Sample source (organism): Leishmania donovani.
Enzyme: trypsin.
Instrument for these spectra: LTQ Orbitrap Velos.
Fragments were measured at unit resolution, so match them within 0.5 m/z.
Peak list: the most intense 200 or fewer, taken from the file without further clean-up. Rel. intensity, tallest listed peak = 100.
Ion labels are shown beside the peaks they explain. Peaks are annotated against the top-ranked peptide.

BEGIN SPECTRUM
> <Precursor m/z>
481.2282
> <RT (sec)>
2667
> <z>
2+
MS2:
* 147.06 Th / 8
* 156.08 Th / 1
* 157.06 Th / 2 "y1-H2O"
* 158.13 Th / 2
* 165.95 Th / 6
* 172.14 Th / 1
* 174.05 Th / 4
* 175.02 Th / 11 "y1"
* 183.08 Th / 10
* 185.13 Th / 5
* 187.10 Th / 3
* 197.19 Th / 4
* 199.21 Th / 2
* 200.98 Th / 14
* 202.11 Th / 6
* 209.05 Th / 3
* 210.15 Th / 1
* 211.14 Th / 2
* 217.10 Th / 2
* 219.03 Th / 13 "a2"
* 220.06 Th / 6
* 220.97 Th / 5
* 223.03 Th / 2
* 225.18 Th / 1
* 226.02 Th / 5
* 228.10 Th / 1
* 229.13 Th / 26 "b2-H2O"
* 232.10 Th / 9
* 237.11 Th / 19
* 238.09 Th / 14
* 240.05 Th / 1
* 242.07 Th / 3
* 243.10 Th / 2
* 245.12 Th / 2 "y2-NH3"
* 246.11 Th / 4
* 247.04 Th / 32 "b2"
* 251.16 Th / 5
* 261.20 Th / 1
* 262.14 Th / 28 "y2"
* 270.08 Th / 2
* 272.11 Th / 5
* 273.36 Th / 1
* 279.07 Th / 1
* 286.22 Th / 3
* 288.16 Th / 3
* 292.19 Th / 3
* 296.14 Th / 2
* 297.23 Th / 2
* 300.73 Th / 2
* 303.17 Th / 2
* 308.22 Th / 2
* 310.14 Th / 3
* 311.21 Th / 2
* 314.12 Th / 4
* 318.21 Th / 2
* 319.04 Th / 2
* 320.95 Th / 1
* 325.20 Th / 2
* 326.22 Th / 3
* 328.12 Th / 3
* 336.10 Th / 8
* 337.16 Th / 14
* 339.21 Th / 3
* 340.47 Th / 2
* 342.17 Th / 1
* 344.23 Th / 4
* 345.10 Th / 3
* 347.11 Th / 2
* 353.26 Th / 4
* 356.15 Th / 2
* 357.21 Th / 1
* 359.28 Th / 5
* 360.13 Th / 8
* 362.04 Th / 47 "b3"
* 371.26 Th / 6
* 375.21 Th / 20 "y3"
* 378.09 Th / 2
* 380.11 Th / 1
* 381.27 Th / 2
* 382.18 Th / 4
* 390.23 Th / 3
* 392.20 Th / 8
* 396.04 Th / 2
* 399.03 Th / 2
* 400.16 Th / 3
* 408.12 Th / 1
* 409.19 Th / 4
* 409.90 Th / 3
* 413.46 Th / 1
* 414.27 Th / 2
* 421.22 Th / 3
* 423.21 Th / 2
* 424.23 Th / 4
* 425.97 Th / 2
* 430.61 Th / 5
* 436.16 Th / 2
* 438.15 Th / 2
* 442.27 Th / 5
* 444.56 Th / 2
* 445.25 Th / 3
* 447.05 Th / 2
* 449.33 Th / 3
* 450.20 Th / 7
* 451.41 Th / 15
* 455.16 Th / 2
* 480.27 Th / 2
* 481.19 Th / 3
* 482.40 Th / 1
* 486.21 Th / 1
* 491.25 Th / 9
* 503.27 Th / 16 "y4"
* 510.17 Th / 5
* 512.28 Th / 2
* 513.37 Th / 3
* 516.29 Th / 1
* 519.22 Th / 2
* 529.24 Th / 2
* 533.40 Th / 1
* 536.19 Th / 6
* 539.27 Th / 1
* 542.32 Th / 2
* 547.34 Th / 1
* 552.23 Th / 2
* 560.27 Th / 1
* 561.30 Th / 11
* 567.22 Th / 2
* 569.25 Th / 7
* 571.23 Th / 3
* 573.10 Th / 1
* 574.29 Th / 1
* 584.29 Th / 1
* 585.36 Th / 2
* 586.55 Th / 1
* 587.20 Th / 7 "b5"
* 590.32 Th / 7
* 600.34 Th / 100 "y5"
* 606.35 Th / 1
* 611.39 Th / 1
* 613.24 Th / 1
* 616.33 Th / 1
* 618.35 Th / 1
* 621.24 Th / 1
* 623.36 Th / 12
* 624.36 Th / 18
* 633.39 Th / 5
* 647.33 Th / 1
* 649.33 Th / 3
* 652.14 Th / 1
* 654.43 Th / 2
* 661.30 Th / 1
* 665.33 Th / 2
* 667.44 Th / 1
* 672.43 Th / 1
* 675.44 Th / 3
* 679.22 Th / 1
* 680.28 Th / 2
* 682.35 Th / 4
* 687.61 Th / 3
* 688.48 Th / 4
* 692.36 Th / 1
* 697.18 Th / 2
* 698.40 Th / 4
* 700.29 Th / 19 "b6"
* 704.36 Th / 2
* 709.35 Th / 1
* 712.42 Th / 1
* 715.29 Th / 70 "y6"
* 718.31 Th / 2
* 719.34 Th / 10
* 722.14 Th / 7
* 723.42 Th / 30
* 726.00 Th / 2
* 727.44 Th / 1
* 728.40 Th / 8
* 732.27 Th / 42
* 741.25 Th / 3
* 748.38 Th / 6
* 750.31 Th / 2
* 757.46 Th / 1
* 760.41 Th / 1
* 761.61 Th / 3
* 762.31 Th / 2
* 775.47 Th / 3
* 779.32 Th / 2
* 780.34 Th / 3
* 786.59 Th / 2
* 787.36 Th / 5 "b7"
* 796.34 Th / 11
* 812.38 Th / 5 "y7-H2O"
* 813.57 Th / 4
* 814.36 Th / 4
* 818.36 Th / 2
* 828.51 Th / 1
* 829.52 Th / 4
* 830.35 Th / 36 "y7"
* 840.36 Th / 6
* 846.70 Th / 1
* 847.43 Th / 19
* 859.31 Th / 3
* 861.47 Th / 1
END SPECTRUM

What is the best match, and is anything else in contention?
1. MDDPQLSR: almost certain

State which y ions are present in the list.
y1, y2, y3, y4, y5, y6 and y7.

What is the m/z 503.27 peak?
That peak, m/z 503.27, is y4: the last 4 residues (QLSR), charge 1+.

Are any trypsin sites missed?
No missed sites.

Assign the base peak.
The peak at m/z 600.34 is y5: the last 5 residues (PQLSR), charge 1+.